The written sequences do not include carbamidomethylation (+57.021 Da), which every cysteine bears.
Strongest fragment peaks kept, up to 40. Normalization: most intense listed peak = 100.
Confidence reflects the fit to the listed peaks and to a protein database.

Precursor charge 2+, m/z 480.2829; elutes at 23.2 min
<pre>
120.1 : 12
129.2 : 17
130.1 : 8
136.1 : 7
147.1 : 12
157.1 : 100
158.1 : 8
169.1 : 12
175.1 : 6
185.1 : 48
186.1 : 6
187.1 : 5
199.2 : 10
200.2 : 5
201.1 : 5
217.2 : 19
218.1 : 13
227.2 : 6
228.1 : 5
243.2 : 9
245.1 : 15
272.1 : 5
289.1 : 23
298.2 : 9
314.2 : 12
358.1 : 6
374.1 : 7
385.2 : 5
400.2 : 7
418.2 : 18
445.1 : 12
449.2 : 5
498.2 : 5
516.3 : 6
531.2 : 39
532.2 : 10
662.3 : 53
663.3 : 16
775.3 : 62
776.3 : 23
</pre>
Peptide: ALLMLEAAK - almost certain
Modifications: none | Mass error: -0.9 ppm | Cleavages seen: 7 of 8 | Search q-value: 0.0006 | Protein match: Replication factor C subunit 3 (RfC38, Q7KLW6) | Taxon: Drosophila melanogaster | Precursor neutral mass: 958.551 Da | Stretches of unproven order: A1-L2
What each peak is: {"a2": 157.1, "y7": 775.3, "y6": 662.3, "b2": 185.1, "y5": 531.2, "y3": 289.1, "y7 13C": 776.3, "y4": 418.2, "y6 13C": 663.3, "y2": 218.1, "y1": 147.1, "y5 13C": 532.2, "b3": 298.2, "y4-H2O": 400.2, "y3-NH3": 272.1}

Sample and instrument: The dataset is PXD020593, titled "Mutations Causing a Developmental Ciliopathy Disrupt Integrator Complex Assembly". Species listed for the study: Drosophila melanogaster and Homo sapiens. Experimental condition: strain: S2. enzyme=trypsin. The mass spectrometer was Orbitrap Fusion. Fragment masses are of low resolution, good to about 0.5 m/z.